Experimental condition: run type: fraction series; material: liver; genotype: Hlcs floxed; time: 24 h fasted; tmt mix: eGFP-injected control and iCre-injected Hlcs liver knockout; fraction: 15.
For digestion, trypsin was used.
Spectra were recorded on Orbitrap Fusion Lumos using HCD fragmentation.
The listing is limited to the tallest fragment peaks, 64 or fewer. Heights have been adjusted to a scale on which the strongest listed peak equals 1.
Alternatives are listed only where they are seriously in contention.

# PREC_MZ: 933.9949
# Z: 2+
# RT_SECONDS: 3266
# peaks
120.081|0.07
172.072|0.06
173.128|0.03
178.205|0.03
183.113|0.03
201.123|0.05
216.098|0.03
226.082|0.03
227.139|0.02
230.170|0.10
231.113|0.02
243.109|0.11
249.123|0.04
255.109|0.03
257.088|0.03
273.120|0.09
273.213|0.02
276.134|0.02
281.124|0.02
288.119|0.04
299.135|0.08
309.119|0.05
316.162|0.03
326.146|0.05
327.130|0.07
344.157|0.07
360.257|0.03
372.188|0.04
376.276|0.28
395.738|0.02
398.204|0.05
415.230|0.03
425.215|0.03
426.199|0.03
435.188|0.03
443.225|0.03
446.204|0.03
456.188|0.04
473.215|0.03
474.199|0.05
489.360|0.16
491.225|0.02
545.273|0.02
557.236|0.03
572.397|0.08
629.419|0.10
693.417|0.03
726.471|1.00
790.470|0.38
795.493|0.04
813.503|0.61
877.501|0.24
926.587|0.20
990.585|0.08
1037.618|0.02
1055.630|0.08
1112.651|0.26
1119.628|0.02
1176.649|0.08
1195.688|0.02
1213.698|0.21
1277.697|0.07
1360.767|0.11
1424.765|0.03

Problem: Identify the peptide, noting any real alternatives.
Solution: VTNGAFTGEISPGM[+15.9949]IK[+229.1629]
Confidence: 0.95
Lower-ranked matches: none

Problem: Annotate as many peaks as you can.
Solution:
  376.276 y(1)
  489.360 y(2)
  693.417 y(4)
  790.470 y(5)
  877.501 y(6)
  990.585 y(7)
  1119.628 y(8)
  1176.649 y(9)
  1277.697 y(10)
  1424.765 y(11)
  201.123 b(2)
  372.188 b(4)
  443.225 b(5)
  572.397 y(3)-CH4SO
  629.419 y(4)-CH4SO
  726.471 y(5)-CH4SO
  813.503 y(6)-CH4SO
  926.587 y(7)-CH4SO
  1055.630 y(8)-CH4SO
  1112.651 y(9)-CH4SO
  1213.698 y(10)-CH4SO
  1360.767 y(11)-CH4SO
  183.113 b(2)-H2O
  425.215 b(5)-H2O
  426.199 b(5)-NH3
  173.128 a(2)
  415.230 a(5)
  243.109 int. NGA
  255.109 int. TNG-H2O
  273.120 int. TNG
  276.134 int. GAF
  288.119 int. TGE
  344.157 int. TNGA
  435.188 int. FTGE
  120.081 F immonium
  230.170 tag ion